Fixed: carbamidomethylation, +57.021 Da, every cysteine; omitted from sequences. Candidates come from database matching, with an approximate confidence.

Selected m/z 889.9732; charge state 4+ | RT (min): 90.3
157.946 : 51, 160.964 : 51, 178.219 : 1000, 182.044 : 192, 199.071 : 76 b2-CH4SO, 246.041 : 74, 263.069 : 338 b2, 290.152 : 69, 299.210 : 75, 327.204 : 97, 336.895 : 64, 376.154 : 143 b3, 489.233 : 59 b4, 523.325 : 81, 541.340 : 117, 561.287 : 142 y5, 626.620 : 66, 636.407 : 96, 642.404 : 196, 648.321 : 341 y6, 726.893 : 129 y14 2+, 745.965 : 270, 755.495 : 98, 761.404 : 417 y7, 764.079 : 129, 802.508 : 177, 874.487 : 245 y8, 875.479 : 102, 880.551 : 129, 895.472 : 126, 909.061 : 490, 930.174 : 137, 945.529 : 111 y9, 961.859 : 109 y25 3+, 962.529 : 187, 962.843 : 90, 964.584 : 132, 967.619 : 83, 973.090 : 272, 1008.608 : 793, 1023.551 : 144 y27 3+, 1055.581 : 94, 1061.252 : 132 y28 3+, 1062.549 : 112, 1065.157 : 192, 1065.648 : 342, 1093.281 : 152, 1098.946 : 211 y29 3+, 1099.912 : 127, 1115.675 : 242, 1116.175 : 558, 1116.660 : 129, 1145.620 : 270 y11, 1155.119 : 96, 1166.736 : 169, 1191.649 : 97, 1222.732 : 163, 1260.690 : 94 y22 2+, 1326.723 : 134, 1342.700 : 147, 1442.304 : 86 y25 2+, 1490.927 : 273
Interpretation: DM(ox)LLANPHELSLLK(gg)ERNPPLAEALLSGDLEK [90%]
Modified residues: oxidation on M2 and a diglycine remnant of ubiquitin on K14
Elemental formula: C155H258N42O51S
Calculated mass: 3555.8607 Da
Share of listed intensity explained: 26%
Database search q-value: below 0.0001
Taxon: Homo sapiens
Residues whose order the peaks leave open: D1-M2, A5-N6, P7-E9, L10-N17, P18-L20, A21-E22, G27-K31

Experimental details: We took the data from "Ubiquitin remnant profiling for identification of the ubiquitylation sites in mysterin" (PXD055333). Taxonomy: Homo sapiens. Recorded for this sample: strain: HEK293T; material: cells; genotype: mysterin RING finger and ATPase mutant (H4014N/K2426A/K2775A) overexpression; extract: K-ε-GG ubiquitin remnant peptide enrichment. Protein cleavage by trypsin. Mass spectrometer: Orbitrap Fusion Lumos. Fragmentation method: HCD.